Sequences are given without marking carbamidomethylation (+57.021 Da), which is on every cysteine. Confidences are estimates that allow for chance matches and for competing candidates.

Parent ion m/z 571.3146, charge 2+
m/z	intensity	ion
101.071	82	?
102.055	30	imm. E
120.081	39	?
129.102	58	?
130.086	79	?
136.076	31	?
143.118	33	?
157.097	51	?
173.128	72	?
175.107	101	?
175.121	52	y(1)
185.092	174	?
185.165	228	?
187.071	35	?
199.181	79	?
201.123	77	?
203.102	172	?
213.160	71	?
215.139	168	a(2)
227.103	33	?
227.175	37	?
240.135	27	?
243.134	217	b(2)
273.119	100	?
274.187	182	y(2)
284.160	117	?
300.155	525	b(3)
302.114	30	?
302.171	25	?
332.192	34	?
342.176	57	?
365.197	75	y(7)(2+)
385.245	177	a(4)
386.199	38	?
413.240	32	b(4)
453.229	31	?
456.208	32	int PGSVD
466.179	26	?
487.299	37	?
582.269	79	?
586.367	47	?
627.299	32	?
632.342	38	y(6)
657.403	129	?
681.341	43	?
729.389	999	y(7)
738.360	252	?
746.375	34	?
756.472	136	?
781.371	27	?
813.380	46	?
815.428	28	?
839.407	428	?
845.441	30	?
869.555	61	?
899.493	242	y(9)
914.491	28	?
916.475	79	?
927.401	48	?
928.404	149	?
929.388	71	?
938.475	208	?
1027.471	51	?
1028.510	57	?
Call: IEGLPGSVDVR, probability 99%
Calculated monoisotopic mass: 1140.6139 Da | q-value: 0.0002 | Observed mass: 1140.615 Da
Likely co-fragmented peptide: SGQIVAVAALGR [z=2] - 273.119 (b(3)), 487.299 (y(5)), 586.367 (y(6)), 657.403 (y(7)), 756.472 (y(8)), 869.555 (y(9))

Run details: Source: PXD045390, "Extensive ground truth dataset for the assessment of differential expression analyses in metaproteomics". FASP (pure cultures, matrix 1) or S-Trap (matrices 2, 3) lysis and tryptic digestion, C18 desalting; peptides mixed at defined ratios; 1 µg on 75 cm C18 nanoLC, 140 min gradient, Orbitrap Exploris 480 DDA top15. Enzymatic digestion was performed using trypsin. Spectra were recorded on Orbitrap Exploris 480 using HCD fragmentation.